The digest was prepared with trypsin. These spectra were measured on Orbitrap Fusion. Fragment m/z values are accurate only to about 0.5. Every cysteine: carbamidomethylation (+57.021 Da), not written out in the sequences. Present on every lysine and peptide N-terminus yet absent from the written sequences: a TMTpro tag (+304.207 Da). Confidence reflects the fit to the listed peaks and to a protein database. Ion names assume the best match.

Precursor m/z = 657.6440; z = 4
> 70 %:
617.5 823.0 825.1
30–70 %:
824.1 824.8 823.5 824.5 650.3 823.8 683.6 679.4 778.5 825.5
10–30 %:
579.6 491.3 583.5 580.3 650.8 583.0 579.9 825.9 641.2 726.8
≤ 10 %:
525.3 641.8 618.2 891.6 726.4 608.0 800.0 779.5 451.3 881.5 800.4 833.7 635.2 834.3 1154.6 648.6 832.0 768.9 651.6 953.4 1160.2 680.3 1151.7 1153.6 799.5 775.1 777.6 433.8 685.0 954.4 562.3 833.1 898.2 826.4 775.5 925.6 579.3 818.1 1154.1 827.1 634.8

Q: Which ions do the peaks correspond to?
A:
451.3	y(1) +K
679.4	y(3) +VE
778.5	y(4) +V
891.6	y(5) +I
881.5	y(9)^2+
491.3	b(3)^2+ +KED
579.9	b(6)^3+ +CKY
925.6	b(7)^2+ +I
617.5	b(7)^3+
650.3	b(8)^3+ +V
683.6	b(9)^3+ +V
726.8	b(10)^3+ +E
680.3	y(3) isotope
779.5	y(4) isotope

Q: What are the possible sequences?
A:
  KEDCKYIVVEK | 99%

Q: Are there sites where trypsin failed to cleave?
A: Cleavage was missed after K1 and K5, for a total of 2.

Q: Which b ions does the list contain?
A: b3, b6, b7, b8, b9 and b10.